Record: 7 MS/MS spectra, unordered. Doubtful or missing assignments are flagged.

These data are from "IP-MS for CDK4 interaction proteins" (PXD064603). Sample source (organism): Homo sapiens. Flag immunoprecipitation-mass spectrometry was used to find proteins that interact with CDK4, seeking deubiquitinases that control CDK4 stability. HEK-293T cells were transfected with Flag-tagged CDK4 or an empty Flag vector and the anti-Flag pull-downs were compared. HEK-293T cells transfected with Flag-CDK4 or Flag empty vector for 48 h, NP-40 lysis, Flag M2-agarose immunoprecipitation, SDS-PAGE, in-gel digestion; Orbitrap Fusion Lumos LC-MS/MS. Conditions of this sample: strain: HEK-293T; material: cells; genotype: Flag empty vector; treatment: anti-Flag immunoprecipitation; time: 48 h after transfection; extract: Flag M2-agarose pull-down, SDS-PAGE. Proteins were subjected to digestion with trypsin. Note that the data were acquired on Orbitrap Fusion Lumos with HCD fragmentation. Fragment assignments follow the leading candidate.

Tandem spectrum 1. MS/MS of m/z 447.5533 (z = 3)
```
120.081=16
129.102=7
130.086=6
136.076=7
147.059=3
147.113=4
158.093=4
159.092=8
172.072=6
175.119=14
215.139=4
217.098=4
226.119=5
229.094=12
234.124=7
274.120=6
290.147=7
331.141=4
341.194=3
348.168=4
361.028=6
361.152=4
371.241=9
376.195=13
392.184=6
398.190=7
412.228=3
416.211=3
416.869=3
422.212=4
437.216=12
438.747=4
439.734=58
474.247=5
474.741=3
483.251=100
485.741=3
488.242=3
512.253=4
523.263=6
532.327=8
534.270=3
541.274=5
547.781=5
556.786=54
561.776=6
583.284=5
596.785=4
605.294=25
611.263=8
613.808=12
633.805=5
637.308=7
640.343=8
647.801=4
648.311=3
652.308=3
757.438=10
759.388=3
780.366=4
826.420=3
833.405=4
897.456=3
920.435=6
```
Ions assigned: no assignments
Possible sequences: none found

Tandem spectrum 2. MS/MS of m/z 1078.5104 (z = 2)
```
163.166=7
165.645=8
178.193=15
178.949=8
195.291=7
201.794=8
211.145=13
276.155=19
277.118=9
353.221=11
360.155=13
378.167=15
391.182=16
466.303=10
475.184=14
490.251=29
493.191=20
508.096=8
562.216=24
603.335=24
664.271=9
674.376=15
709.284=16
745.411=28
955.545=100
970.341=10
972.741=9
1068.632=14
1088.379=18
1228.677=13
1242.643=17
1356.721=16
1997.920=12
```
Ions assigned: no assignments
Possible sequences: unidentified

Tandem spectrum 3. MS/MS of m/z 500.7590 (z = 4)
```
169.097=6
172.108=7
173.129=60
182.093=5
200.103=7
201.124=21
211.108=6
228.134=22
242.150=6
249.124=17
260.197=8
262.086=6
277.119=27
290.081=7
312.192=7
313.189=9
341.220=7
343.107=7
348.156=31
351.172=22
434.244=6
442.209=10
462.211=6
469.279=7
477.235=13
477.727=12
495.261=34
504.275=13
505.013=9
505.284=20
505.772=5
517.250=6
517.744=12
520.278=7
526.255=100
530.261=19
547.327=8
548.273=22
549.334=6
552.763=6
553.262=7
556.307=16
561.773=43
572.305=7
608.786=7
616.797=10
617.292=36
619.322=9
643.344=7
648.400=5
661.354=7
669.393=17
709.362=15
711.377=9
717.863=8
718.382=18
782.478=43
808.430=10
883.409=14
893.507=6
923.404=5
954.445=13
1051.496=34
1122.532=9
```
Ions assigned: no assignments
Possible sequences: no confident match

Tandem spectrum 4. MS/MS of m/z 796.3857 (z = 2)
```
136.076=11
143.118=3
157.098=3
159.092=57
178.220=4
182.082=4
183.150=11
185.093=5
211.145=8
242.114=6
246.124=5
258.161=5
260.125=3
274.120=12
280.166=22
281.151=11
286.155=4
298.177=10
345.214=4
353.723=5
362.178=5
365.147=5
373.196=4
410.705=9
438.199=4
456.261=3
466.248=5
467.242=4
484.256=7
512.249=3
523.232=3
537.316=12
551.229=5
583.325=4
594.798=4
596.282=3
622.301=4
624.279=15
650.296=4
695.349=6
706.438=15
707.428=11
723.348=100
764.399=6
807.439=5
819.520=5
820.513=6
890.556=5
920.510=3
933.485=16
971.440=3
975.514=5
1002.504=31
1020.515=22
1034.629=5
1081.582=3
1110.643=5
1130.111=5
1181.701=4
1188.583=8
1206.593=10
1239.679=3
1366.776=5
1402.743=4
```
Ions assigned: no assignments
Possible sequences: not identified

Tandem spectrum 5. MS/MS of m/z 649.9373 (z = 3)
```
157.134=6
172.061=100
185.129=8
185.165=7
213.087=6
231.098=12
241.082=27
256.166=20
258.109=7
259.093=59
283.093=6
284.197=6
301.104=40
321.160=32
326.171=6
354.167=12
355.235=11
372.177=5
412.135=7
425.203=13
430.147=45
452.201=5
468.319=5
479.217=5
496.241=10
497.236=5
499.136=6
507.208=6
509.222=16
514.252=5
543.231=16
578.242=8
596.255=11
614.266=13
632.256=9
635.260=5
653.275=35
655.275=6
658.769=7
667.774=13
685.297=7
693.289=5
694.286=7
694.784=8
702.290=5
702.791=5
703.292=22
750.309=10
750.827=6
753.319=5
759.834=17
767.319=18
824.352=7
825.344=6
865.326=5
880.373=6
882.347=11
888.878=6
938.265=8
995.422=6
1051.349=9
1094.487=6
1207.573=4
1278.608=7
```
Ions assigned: no assignments
Possible sequences: unknown

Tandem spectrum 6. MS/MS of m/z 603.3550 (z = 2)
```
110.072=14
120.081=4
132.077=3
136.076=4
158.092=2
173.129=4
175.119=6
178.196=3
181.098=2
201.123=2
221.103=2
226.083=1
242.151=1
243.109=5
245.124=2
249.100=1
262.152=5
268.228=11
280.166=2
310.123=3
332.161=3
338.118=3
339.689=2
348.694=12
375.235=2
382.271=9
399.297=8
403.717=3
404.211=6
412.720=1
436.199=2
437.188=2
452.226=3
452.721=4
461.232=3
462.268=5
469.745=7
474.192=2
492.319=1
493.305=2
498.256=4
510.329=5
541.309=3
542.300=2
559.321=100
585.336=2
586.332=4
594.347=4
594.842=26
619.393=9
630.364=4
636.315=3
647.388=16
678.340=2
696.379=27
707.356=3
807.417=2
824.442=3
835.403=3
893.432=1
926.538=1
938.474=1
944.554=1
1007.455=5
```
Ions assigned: no assignments
Possible sequences: no peptide assigned

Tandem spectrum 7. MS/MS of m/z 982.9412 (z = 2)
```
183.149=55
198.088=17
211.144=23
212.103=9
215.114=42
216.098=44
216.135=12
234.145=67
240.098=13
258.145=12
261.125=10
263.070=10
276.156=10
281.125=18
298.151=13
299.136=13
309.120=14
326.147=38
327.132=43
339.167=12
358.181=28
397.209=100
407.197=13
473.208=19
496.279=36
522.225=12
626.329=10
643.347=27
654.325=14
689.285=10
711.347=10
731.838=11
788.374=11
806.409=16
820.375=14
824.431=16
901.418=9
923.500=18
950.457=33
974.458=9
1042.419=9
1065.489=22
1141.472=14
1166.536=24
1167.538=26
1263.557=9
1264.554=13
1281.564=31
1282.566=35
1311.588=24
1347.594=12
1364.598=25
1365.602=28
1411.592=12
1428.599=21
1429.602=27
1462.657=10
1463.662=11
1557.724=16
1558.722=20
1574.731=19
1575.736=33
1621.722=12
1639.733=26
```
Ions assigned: no assignments
Possible sequences: not identified